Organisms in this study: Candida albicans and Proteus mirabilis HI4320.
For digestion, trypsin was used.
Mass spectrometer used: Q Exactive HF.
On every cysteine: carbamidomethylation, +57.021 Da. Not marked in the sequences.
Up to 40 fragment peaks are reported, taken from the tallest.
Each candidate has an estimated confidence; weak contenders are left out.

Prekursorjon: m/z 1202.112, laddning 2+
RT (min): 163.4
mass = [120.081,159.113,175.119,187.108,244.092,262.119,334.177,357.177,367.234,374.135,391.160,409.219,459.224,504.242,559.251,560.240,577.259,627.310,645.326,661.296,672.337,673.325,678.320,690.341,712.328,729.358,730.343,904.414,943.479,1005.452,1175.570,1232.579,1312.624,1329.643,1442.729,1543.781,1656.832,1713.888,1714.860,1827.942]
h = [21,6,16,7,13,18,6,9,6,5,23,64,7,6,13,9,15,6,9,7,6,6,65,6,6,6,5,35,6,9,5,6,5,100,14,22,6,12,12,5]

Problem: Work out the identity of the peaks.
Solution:
ion	m/z
y1	175.119
y3	409.219
y6	678.320
y8	904.414
y9	1005.452
y11	1175.570
y12	1232.579
y13	1329.643
y14	1442.729
y15	1543.781
y16	1656.832
y17	1713.888
b2	187.108
b3	334.177
b5	577.259
b6	690.341
y6-NH3	661.296
y13-NH3	1312.624
b5-H2O	559.251
b5-NH3	560.240
b6-H2O	672.337
b6-NH3	673.325
b7-H2O	729.358
b7-NH3	730.343
b9-H2O	943.479
a2	159.113
internal-NE	244.092
internal-FN	262.119
internal-NEL	357.177
internal-FNE	391.160
internal-FNEL	504.242
immonium F	120.081

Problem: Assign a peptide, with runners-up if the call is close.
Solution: SVFNELGLTLPGGLTPEPGDYAR
ID confidence: 0.99

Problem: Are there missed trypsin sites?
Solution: Count: 0.

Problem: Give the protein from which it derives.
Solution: Ribonuclease R (rnr, B4F273, Proteus mirabilis), residues 499 to 521.

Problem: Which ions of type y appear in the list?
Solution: y1, y3, y6, y8, y9, y11, y12, y13, y14, y15, y16 and y17.

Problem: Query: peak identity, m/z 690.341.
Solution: Peak at m/z 690.341, assigned b6: the first 6 residues (SVFNEL), charge 1+.